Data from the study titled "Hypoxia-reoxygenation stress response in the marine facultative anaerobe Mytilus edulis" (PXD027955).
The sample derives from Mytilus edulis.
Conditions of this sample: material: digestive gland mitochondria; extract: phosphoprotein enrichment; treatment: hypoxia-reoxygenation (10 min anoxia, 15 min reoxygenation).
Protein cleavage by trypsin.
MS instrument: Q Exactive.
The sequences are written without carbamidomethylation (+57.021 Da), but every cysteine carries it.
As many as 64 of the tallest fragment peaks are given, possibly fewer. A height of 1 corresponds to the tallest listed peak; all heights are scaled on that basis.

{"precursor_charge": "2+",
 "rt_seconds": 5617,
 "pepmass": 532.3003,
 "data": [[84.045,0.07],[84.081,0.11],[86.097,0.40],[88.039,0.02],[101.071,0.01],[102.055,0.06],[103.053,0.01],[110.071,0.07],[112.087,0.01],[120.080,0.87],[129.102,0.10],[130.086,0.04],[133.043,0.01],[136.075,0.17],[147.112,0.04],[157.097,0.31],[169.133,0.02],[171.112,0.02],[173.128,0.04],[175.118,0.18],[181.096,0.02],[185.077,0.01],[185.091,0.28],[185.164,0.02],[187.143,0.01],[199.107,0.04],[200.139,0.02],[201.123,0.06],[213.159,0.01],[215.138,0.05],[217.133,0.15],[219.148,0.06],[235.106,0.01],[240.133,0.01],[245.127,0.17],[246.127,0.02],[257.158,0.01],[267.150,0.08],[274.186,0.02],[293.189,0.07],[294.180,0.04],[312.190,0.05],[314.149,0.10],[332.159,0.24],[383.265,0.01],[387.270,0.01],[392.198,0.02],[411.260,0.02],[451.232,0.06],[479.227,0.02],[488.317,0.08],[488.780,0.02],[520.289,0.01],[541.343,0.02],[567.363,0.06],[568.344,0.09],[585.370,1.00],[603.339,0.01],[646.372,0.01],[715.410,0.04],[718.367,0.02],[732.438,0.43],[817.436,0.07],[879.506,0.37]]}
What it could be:
1) SPFFPTIVR (99%)
Chemical formula: C52H78N12O12
Monoisotopic mass: 1062.5862 Da
Matched intensity: 81%
Backbone bonds with an ion: 8 of 8
Protein match: Anion exchange protein (MEDL_18533, A0A8S3R493)
Location: 639-647
Organism: Mytilus edulis
Fragment matches:
86.097	imm(L/I)
112.087	imm(R-NH3)
120.080	imm(F)
157.097	a(2)
171.112	internal PT-CO
175.118	y(1)
181.096	internal PT-H2O
185.091	b(2)
185.164	internal IV-CO
187.143	internal TI-CO
199.107	internal PT
213.159	internal IV
215.138	internal TI
217.133	internal PF-CO
245.127	internal PF
257.158	y(2)-NH3
274.186	y(2)
293.189	y(5)^2
294.180	internal PTI-H2O
312.190	internal PTI
314.149	b(3)-H2O
332.159	b(3)
387.270	y(3)
392.198	internal PFF
411.260	internal PTIV
451.232	a(4)
479.227	b(4)
488.317	y(4)
488.780	y(8)^2
567.363	y(5)-H2O
568.344	y(5)-NH3
585.370	y(5)
715.410	y(6)-NH3
732.438	y(6)
879.506	y(7)